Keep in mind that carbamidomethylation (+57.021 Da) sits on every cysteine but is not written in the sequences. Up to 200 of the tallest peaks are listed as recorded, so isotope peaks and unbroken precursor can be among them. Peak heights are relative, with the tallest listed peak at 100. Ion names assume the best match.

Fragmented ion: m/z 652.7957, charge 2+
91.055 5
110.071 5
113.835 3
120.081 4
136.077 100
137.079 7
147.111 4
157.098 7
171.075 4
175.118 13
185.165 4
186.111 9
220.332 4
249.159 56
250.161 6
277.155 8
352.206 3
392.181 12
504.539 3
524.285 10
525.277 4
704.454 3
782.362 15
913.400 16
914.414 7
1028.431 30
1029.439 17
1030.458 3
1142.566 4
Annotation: 136.077 = immonium Y, 137.079 = immonium Y 13C, 175.118 = y1, 249.159 = a2, 250.161 = a2 13C, 277.155 = b2, 392.181 = b3, 524.285 = y4, 782.362 = y6, 913.400 = y7, 1028.431 = y8, 1029.439 = y8 13C
Suggested sequence: YLDMEESYVR [near certain]
Modified residues: none
Chemical formula: C57H85N13O20S
Matched intensity: 80%
Cleavages seen: 5 of 9
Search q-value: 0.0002
From protein: Penicillin-binding protein 2x (pbpX, P14677)
Order taken from the database: Y1-L2, S7-V9

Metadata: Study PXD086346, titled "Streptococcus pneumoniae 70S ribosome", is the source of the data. The biological source of the sample is Streptococcus pneumoniae TIGR4. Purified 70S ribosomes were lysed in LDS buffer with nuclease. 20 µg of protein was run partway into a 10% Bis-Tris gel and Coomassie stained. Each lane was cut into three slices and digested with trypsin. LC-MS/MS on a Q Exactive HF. Recorded for this sample: strain: TIGR4; material: purified 70S ribosome; extract: in-gel trypsin digest, three gel slices. The enzyme used for digestion was trypsin. Source instrument: Q Exactive HF.